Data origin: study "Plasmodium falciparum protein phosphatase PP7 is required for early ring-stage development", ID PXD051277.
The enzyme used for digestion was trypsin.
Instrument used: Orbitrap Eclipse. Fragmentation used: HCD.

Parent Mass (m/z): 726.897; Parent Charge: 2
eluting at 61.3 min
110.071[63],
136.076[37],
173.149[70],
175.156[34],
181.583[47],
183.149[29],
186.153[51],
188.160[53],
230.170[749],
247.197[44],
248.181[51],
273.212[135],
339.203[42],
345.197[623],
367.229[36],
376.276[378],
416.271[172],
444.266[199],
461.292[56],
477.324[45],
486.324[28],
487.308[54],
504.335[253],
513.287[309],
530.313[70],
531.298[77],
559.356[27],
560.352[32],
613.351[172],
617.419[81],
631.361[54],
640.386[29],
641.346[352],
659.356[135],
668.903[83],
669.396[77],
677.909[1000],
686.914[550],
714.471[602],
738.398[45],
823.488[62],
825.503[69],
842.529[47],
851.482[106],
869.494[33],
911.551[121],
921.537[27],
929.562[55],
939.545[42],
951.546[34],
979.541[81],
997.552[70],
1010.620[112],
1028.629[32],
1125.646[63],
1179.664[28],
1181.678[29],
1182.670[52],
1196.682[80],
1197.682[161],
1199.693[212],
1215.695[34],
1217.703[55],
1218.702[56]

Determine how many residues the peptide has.
The peptide is 8 residues long.

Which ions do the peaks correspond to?
376.276: y1
504.335: y2
617.419: y3
714.471: y4
842.529: y5
345.197: b1
444.266: b2
486.324: y2-H2O
487.308: y2-NH3
825.503: y5-NH3
911.551: y6-H3PO4
1010.620: y7-H3PO4
513.287: b3-H3PO4
641.346: b4-H3PO4
738.398: b5-H3PO4
851.482: b6-H3PO4
979.541: b7-H3PO4
416.271: a2
677.909: prec-H3PO4²⁺
339.203: int(QPL)
230.170: intact tag

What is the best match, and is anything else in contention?
(tmt)-DVS(ph)QPLQK(tmt)
Match confidence: confident, 99%

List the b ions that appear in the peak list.
b1 and b2.

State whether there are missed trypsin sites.
No missed sites.